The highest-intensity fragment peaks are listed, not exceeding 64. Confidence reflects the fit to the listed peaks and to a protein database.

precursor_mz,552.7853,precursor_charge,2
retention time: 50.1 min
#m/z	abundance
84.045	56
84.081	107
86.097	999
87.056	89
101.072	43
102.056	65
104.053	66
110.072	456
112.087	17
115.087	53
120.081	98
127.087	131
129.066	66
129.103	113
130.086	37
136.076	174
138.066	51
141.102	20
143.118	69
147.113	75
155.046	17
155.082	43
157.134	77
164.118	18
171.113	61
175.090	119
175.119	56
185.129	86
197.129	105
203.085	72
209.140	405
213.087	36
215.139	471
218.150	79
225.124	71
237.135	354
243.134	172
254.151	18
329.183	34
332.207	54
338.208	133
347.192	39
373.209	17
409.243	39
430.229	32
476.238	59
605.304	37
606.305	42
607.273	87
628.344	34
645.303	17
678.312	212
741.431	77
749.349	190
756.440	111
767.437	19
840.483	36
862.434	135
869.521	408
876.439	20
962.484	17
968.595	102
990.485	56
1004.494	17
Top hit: EILAAMEEAK [almost certain]
Formula: C47H81N11O17S | Calculated mass: 1103.5533 Da | Mass error: +2.5 ppm | Bond coverage: 8 of 9 | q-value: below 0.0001 | Protein: Citrate (Pro-3S)-lyase (Pden_0799, A1B067) | Protein positions: 298-307 | Taxon: Paracoccus denitrificans | Order taken from the database: E1-I2
Explained peaks:
147.113 → y1+ +K
218.150 → y2+ +A
347.192 → y3+ +E
476.238 → y4+ +E
607.273 → y5+ +M
678.312 → y6+ +A
749.349 → y7+ +A
862.434 → y8+ +L
243.134 → b2+ +EI
129.103 → y1-H2O+
130.086 → y1-NH3+
329.183 → y3-H2O+
225.124 → b2-H2O+
338.208 → b3-H2O+
409.243 → b4-H2O+
102.056 → a1+
215.139 → a2+
157.134 → internal-LA-CO
175.090 → internal-AM-CO
185.129 → internal-LA
203.085 → internal-AM
84.045 → imm E-H2O
84.081 → imm K-NH3
86.097 → imm L/I
104.053 → imm M

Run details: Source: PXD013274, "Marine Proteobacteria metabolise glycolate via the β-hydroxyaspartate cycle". The biological material was derived from Paracoccus denitrificans PD1222. Conditions of this sample: strain: PD1222; material: cells; time: mid-exponential phase; extract: SDS lysate, tryptic peptides (SP3). Peptides were generated by digestion with trypsin. Analysis was carried out on Q Exactive.